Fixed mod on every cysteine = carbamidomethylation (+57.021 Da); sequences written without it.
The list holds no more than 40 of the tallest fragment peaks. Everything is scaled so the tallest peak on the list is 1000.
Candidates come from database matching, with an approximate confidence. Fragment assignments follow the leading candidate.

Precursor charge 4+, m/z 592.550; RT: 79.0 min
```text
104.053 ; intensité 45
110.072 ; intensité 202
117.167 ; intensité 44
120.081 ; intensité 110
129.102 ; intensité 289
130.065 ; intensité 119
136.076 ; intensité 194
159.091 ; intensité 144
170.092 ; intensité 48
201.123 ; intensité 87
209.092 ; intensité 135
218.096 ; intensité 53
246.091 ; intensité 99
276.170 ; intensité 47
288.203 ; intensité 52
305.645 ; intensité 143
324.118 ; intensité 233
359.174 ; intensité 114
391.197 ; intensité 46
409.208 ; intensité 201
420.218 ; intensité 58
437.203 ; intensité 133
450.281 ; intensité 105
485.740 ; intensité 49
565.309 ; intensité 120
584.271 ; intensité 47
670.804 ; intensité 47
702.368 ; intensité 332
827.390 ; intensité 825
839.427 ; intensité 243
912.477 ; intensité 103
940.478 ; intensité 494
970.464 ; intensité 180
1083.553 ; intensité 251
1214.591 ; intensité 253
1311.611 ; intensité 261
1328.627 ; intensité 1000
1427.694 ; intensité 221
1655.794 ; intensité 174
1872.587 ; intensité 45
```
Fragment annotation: 450.281 [y3 +RFK], 565.309 [y4 +D], 702.368 [y5 +H], 839.427 [y6 +H], 420.218 [y6++], 970.464 [y7 +M], 485.740 [y7++], 1083.553 [y8 +L], 1214.591 [y9 +M], 1328.627 [y10 +N], 1427.694 [y11 +V], 209.092 [b2 +(pyro)-QP], 324.118 [b3 +D], 437.203 [b4 +L], 584.271 [b5 +F], 827.390 [b7 +KD], 940.478 [b8 +I], 129.102 [y1-H2O], 276.170 [y2-H2O], 1311.611 [y10-NH3], 409.208 [a4], 912.477 [a8], 218.096 [internal NM-CO], 246.091 [internal NM], 359.174 [internal NML], 391.197 [internal FKD], 104.053 [immonium M], 110.072 [immonium H], 120.081 [immonium F]
Candidate sequences:
  (pyro)-QPDLFKDIVNMLMHHDRFK (high)
Mods: cyclisation to pyroglutamate on the N-terminus
Theoretical neutral mass: 2366.1664 Da
Backbone bonds with an ion: 14 of 18
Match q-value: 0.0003
Precursor neutral mass: 2366.171 Da
Order not shown by the fragments: Q1-P2, K6-D7, R17-K19

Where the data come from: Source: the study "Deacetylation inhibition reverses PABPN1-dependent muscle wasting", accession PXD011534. The specimen is from Mus musculus. Sample details: genotype: PABPN1 knockdown (shRNA); extract: acetyl-lysine peptide enrichment. Digestion was done with trypsin. Note that the instrument was Q Exactive.